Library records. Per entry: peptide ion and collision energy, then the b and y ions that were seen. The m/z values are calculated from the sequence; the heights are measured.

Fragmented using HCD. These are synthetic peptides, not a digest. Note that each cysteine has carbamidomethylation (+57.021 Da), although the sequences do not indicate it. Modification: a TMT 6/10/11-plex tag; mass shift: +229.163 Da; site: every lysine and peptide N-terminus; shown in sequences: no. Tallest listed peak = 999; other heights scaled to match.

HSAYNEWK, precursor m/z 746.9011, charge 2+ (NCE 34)
367.229	999	b1+
376.276	874	y1+
454.261	468	b2+
525.298	406	b3+
562.355	687	y2+
688.362	281	b4+
691.398	219	y3+
802.405	281	b5+
805.441	281	y4+
931.447	562	b6+
968.504	500	y5+
1039.541	375	y6+
1117.526	250	b7+
1126.573	905	y7+

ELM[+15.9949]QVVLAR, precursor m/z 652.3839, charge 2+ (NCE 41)
175.119	999	y1+
246.156	150	y2+
359.213	629	b1+
458.309	110	y4+
472.297	360	b2+
557.377	100	y5+
619.332	130	b3+
685.436	200	y6+
747.391	200	b4+
846.459	90	b5+
945.528	60	b6+

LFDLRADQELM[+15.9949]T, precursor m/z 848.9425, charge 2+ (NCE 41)
120.066	20	y1+
267.101	30	y2+
343.254	220	b1+
473.290	20	b6++
490.323	130	b2+
530.803	450	b7++
594.832	100	b8++
605.350	999	b3+
659.354	370	b9++
715.896	110	b10++
874.535	10	b5+
1060.599	90	b7+
1092.535	20	y9+
1188.657	20	b8+
1317.700	50	b9+
1430.784	10	b10+

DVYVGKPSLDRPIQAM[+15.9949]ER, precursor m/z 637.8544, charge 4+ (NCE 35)
175.119	606	y1+
304.162	143	y2+
345.197	464	b1+
430.718	36	y7++
444.266	357	b2+
508.769	143	y8++
522.234	36	y4+
560.842	999	b6++
563.663	392	b11+++
607.329	500	b3+
633.708	36	b13+++
650.293	107	y5+
652.884	178	b8++
676.395	178	b14+++
700.074	214	b15+++
706.397	214	b4+
709.426	71	b9++
714.867	107	y12++
735.407	71	y17+++
749.085	107	b16+++
763.419	107	b5+
766.940	642	b10++
792.100	107	b17+++
844.990	36	b11++
860.429	143	y7+
922.007	71	y14++
1014.088	36	b14++

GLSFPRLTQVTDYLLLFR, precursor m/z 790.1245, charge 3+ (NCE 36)
175.119	370	y1+
287.192	70	b1+
322.187	70	y2+
400.276	60	b2+
435.271	70	y3+
444.269	170	b6++
487.308	130	b3+
500.811	10	b7++
548.355	70	y4+
551.335	30	b8++
615.364	90	b9++
634.376	340	b4+
661.440	50	y5+
664.898	70	b10++
715.422	40	b11++
772.935	999	b12++
824.503	599	y6+
854.467	519	b13++
867.999	60	y14++
911.009	639	b14++
939.530	120	y7+
941.533	40	y15++
967.551	400	b15++
985.049	90	y16++
1024.093	100	b16++
1040.578	300	y8+
1041.591	180	y17++
1097.627	90	b17++
1139.646	160	y9+
1267.704	90	y10+
1368.752	120	y11+
1481.836	80	y12+
1544.863	20	b12+

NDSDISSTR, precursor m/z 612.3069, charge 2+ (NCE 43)
175.119	460	y1+
276.167	70	y2+
344.213	110	b1+
363.199	50	y3+
450.231	80	y4+
459.240	260	b2+
546.272	90	b3+
563.315	629	y5+
661.299	999	b4+
678.342	30	y6+
765.374	270	y7+
774.383	130	b5+
861.415	80	b6+
880.401	70	y8+
948.447	30	b7+

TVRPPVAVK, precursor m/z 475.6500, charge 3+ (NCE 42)
293.697	127	b3++
331.218	422	b1+
342.224	42	b4++
371.755	84	y5++
376.276	999	y1+
390.750	28	b5++
420.281	239	y6++
430.286	408	b2+
440.284	56	b6++
475.344	943	y2+
475.803	141	b7++
498.332	42	y7++
525.337	70	b8++
546.381	985	y3+
547.866	56	y8++
586.387	98	b3+
645.450	225	y4+
683.440	56	b4+
742.502	239	y5+
839.555	310	y6+
879.561	14	b6+
950.598	56	b7+
1049.667	14	b8+

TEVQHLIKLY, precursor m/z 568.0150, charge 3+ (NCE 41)
331.218	40	b1+
412.727	210	b5++
460.260	400	b2+
469.269	50	b6++
559.329	460	b3+
652.423	260	y3+
687.387	999	b4+
765.507	280	y4+
824.446	70	b5+
878.591	130	y5+
1015.650	30	y6+

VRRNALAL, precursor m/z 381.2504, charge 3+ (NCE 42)
132.102	999	y1+
203.139	269	y2+
321.224	230	b3++
329.239	115	b1+
378.246	653	b4++
407.256	77	y7++
413.764	461	b5++
470.306	154	b6++
485.340	115	b2+
755.484	38	b4+